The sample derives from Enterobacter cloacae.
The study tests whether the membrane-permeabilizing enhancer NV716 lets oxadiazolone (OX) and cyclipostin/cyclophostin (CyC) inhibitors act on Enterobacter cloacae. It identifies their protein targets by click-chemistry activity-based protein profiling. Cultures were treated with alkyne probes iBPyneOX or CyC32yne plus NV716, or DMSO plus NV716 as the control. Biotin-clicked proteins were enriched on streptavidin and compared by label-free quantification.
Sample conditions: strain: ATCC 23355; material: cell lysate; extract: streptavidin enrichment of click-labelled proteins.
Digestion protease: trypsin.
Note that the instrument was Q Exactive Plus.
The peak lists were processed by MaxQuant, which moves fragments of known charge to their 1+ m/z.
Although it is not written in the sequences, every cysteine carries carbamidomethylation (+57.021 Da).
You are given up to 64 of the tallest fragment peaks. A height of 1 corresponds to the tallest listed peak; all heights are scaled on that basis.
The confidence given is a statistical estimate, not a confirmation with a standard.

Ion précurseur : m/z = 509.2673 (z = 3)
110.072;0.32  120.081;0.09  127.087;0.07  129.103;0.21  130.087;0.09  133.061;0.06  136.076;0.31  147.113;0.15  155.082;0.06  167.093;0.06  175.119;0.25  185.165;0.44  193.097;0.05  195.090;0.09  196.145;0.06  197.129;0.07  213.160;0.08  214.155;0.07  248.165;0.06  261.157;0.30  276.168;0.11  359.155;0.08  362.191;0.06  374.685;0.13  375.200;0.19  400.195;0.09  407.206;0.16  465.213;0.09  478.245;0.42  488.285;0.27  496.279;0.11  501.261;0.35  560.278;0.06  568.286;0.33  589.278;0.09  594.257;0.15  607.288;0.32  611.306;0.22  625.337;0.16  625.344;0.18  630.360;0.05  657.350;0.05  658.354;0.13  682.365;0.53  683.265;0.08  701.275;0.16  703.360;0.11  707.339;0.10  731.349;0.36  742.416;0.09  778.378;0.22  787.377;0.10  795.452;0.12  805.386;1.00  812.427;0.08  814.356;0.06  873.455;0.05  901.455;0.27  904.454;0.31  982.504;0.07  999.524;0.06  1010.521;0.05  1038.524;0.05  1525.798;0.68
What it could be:
#1 RNEPAYLGHIAER 99%
Molecular formula: C66H104N22O20; Calculated mass: 1524.7797 Da; Mass error: +0.2 ppm; From protein: 3'-5' ssDNA/RNA exonuclease TatD (tatD, A0ABD0BMK0); Residues: 224-236; Measured neutral mass: 1524.780 Da; Order not shown by the fragments: R1-E3, P4-A5, A11-E12
Fragment assignments: 175.12 (y1), 375.20 (y3), 488.29 (y4), 625.34 (y5), 682.37 (y6), 795.45 (y7), 400.20 (b3), 568.29 (b5), 731.35 (b6), 901.46 (b8), 1038.52 (b9), 873.46 (a8), 1010.52 (a9), 1525.80 (precursor), 110.07 (immonium H), 136.08 (immonium Y)